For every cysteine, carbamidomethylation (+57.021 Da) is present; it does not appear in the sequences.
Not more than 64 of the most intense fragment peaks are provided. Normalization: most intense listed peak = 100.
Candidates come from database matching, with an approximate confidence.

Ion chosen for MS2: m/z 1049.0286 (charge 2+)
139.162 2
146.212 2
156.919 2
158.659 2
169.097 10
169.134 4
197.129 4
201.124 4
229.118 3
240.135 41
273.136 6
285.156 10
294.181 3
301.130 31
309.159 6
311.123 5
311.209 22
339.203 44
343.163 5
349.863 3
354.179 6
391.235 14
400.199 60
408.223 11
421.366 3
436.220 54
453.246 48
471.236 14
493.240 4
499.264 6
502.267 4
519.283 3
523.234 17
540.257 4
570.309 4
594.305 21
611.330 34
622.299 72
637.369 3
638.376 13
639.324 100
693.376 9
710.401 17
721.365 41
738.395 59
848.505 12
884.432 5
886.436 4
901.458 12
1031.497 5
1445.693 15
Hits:
1. DLNPVISNNLMGFYQPFK 90%
Modified residues: none; Molecular formula: C97H145N23O27S; Precursor error: +1.2 ppm; Intensity explained: 6%; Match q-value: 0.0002; Measured neutral mass: 2096.043 Da; Order not shown by the fragments: D1-L2, P4-I6, S7-M11, G12-Y14, F17-K18
Fragment assignments: y2 (294.181); y3 (391.235); y4 (519.283); y7 (886.436); y12 (1445.693); b2 (229.118); b3 (343.163); y4-NH3 (502.267); a2 (201.124)

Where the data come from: Species in the dataset: Spodoptera frugiperda and Trichoplusia ni. The sample: strain: High Five; material: cells; extract: tryptic peptides, high pH reversed-phase prefractionated; method: MaxQuant Andromeda peak list, HCD FTMS. Protease for the digest: trypsin. The peak lists were processed by MaxQuant, which moves fragments of known charge to their 1+ m/z.